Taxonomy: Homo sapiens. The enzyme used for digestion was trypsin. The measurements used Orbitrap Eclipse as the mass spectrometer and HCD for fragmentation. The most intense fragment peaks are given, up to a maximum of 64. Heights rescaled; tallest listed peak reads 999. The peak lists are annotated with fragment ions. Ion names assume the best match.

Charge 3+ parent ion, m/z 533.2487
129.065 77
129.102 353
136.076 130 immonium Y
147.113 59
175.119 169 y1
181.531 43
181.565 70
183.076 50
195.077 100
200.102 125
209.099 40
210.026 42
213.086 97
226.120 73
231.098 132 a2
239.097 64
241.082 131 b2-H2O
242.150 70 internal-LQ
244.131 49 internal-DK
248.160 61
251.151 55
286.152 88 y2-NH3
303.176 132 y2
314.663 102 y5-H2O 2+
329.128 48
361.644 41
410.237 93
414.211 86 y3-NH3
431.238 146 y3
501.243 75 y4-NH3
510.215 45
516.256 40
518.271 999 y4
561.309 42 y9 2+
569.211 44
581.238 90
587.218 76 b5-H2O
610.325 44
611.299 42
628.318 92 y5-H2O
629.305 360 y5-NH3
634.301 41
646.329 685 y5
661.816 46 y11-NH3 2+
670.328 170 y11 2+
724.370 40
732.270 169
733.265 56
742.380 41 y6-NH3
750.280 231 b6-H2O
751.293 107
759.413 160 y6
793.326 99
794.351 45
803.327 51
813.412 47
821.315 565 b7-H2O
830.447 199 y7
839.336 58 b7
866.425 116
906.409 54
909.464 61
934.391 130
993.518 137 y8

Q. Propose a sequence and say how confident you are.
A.
#1 EECDKYALQSQQR 99%

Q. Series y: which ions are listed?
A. y1, y2, y3, y4, y5, y6, y7, y8, y9 and y11.

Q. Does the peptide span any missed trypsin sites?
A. n = 1; after K5.

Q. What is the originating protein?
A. 3-ketoacyl-CoA thiolase, mitochondrial (ACAA2, P42765), residues 177 to 189.